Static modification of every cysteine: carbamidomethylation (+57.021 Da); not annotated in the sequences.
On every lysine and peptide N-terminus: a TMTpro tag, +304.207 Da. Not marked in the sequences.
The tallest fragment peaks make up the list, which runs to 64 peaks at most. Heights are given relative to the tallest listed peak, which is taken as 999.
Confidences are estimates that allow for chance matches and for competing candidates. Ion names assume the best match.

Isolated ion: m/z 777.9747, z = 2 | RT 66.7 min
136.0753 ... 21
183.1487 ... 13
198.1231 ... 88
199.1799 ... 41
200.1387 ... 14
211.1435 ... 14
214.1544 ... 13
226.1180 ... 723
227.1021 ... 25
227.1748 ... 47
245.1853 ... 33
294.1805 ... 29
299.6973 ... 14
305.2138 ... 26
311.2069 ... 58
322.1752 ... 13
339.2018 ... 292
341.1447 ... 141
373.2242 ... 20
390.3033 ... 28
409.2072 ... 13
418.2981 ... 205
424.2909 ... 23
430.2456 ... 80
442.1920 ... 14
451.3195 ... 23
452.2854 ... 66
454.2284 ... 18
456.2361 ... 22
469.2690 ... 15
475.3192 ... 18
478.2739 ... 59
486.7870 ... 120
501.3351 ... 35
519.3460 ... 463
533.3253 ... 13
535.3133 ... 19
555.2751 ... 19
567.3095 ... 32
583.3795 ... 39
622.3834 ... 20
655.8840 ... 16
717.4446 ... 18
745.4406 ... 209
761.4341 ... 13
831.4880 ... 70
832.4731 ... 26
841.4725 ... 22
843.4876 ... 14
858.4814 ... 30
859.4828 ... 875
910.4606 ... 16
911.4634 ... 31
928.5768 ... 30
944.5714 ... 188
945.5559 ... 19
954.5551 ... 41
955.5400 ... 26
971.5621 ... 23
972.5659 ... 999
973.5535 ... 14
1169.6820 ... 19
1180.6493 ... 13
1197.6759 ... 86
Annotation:
183.1487 int(LP-28)
198.1231 int(PQ-28)
211.1435 int(LP)
226.1180 int(PQ)
227.1021 int(PE)
227.1748 y2-18
245.1853 y2
305.2138 cleaved tag
339.2018 int(LPQ)
341.1447 int(PEN)
390.3033 a1
418.2981 b1
442.1920 int(TPEN)
452.2854 int(LPQI)
454.2284 int(PENL)
501.3351 b2-18
519.3460 b2
583.3795 y5
717.4446 a4
745.4406 b4
831.4880 a5
841.4725 b5-18
859.4828 b5
944.5714 a6
954.5551 b6-18
955.5400 b6-17
972.5659 b6
1169.6820 a8
1180.6493 b8-17
1197.6759 b8
Proposed peptides:
1. ITPENLPQILL - 99%
Molecular formula: C66[13C]7H124N14[15N]2O20
Bond coverage: 7 of 10
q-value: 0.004
Peptide ends: one end was not made by the enzyme
Order not shown by the fragments: P3-E4, P7-Q8

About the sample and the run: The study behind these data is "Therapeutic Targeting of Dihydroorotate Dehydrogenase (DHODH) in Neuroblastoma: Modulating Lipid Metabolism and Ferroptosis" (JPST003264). Species: Homo sapiens. Sample details: strain: SK-N-BE(2)C; material: cells; medium: DMEM with 10% fetal bovine serum; mixed conditions: Regorafenib vs DMSO vehicle, DHODH shRNA knockdown vs LacZ control; fraction: fraction 7. Proteins were cut into peptides with trypsin. Acquisition: HCD on Orbitrap Fusion Lumos.